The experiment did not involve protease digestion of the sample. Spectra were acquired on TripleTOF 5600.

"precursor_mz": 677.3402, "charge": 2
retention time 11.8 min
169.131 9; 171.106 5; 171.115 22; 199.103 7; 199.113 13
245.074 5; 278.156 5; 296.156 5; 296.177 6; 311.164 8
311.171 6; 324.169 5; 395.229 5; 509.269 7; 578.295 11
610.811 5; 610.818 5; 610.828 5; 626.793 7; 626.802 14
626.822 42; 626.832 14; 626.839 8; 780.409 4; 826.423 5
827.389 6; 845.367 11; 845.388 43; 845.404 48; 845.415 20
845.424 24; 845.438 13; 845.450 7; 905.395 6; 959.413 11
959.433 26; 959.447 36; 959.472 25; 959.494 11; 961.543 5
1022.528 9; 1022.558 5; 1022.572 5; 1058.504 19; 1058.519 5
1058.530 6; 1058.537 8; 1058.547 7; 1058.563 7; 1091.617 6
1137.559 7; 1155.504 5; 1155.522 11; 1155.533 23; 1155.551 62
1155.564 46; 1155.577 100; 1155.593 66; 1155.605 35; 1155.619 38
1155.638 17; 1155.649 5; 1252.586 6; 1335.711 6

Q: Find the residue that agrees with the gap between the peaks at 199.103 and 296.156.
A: For a gap of 97.053, the match is proline (P), with residue mass 97.053.

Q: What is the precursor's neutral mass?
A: Result 1352.666 Da; calc: (m/z − 1.00728) × 2.

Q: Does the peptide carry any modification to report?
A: Modifications to report: none.

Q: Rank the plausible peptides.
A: TPPVNPSREIED
ID confidence: confident

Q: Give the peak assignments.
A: 845.404 = y7 | 959.447 = y8 | 1058.504 = y9 | 1155.564 = y10 | 578.295 = y10++ | 1252.586 = y11 | 626.822 = y11++ | 199.103 = b2 | 296.156 = b3 | 395.229 = b4 | 509.269 = b5 | 1091.617 = b10 | 610.818 = b11++ | 245.074 = y2-H2O | 827.389 = y7-H2O | 1137.559 = y10-H2O | 278.156 = b3-H2O | 171.115 = a2 | 311.171 = internal PVN

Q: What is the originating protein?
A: Calnexin (CANX, P27824), residues 267 to 278.

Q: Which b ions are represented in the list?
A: b2, b3, b4, b5, b10 and b11.